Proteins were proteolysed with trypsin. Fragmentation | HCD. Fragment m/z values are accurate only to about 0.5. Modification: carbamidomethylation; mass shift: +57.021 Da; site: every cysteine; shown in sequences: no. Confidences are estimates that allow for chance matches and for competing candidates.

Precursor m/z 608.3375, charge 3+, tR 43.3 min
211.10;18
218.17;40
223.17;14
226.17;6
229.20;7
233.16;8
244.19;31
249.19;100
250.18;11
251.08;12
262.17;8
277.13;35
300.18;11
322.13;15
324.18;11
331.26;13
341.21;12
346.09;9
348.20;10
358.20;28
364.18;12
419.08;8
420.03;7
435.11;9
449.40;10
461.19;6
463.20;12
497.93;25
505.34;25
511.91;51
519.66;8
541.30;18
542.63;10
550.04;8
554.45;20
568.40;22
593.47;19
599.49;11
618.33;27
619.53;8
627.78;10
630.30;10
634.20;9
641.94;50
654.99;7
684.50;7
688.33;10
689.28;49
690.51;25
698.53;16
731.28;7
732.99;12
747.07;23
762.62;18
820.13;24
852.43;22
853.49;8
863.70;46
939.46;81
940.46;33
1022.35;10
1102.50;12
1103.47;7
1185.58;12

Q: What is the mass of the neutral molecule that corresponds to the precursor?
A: With 1.00728 as the proton mass, (m/z − 1.00728) × 3 = 1821.991 Da.

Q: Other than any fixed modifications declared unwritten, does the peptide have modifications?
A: The answer is no.

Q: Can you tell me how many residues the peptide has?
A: 16 residues.

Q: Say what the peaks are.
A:
218.17 y2+ +AK
331.26 y3+ +I
541.30 y5+ +PL
688.33 y6+ +F
689.28 y12++
762.62 y13++ +F
820.13 y14++ +D
863.70 y15++ +S
300.18 b3+ +PSD
731.28 b6+ +FQR
1022.35 b9+ +PGH
511.91 b9++
568.40 b10++ +I
641.94 b11++ +F
747.07 b13++ +PL

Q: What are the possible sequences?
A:
#1 PSDFQRPGHIFPLIAK (prob. 0.99)

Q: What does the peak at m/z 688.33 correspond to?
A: mz=688.33; ion=y6+; description=the last 6 residues (FPLIAK), charge 1+

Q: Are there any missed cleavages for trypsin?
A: No missed cleavages.